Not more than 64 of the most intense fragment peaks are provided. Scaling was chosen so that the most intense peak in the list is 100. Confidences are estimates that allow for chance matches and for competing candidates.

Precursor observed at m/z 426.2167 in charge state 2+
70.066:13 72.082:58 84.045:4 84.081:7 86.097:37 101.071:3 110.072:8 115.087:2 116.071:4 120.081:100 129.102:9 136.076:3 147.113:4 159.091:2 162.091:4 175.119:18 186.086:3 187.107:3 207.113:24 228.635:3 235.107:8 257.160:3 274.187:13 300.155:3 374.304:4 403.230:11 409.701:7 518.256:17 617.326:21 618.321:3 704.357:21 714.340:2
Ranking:
1) FSVDEVR, secure
Modified residues: none; Calculated mass: 850.4185 Da; Precursor mass error: +0.4 ppm; Bond coverage: 6 of 6; Taxon: Caulobacter vibrioides; Measured neutral mass: 850.419 Da; Order not fixed by the main ion series: none
Assignments: y1 = 175.119; y2 = 274.187; y3 = 403.230; y4 = 518.256; y5 = 617.326; y6 = 704.357; b2 = 235.107; y2-NH3 = 257.160; a2 = 207.113; int(SV) = 187.107; imm V = 72.082; imm E-H2O = 84.045; imm F = 120.081

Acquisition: The sample was sourced from Caulobacter vibrioides. Recorded for this sample: strain: NA1000 derivative; material: cells; extract: anti-FLAG co-immunoprecipitation after formaldehyde crosslinking. Enzyme used for proteolysis: trypsin. These are HCD spectra acquired on Q Exactive Plus.